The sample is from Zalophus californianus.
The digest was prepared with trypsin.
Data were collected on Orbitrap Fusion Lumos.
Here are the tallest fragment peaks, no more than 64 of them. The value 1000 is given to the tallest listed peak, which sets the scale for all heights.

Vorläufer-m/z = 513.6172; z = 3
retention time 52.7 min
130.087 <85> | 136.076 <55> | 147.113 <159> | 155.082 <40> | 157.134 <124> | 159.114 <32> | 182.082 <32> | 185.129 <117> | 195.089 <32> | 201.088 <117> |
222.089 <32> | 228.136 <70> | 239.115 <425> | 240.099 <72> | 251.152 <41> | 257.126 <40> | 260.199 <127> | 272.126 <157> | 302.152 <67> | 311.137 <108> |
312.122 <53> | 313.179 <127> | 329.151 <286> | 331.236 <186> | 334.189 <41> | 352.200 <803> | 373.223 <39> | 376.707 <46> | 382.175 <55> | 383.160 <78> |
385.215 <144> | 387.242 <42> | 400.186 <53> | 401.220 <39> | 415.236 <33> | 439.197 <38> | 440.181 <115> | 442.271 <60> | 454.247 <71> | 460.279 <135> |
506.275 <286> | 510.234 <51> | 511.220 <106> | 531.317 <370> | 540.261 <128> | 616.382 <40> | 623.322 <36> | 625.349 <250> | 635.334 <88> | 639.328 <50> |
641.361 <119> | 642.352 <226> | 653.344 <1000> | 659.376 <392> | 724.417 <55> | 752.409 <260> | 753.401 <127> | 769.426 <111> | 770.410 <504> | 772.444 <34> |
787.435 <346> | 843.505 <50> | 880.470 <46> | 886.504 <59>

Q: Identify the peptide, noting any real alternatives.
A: THLPGFVQQAEALK
Estimated confidence: 0.99

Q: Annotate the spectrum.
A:
b6: 653.344
b3: 352.200
y7-17: 770.410
b2: 239.115
y6: 659.376
y5: 531.317
y7: 787.435
b5: 506.275
b7: 752.409
a6: 625.349
y6-17: 642.352
y3: 331.236
y1: 147.113
internal-AEA: 272.126
y7-18^2+: 385.215
y4: 460.279
y2: 260.199
internal-AL-28: 157.134
y6-18: 641.361
internal-AL: 185.129
internal-AE: 201.088
y7-18: 769.426
b6-18: 635.334
y1-17: 130.087
internal-VQ: 228.136
internal-PGF: 302.152
y4-18: 442.271
y8: 886.504
a7: 724.417
internal-QAEA: 400.186
b8: 880.470
b7^2+: 376.707
internal-HL: 251.152
b3-18: 334.189
internal-QQ: 257.126
internal-PG: 155.082
internal-PGFV: 401.220
internal-LPGF: 415.236

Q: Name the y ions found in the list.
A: y1, y2, y3, y4, y5, y6, y7 and y8.

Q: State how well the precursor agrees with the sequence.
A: Expected m/z 513.6157; deviation +2.9 ppm.

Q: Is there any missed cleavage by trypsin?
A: No, none.

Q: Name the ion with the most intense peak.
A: m/z 653.344 is assigned as b6, that is, the first 6 residues (THLPGF), charge 1+.